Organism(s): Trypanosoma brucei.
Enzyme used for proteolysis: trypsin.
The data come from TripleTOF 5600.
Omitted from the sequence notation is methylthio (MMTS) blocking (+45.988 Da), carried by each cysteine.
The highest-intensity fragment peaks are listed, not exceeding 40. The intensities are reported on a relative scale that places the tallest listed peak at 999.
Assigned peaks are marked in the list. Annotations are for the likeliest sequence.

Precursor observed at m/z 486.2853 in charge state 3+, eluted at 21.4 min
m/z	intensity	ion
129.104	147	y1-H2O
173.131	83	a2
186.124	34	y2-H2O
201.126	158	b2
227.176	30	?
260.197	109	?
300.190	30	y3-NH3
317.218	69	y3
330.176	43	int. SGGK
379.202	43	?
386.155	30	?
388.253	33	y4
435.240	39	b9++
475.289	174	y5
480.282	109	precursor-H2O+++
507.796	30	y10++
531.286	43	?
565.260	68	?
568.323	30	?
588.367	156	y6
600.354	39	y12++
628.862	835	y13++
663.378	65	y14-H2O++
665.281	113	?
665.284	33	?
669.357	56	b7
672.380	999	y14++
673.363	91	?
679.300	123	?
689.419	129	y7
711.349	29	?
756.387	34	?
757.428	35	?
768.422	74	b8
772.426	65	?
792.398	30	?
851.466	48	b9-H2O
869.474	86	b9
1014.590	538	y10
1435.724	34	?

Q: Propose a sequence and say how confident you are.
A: LSGGKPEVTISALGK (99%)

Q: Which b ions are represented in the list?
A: b2, b7, b8 and b9.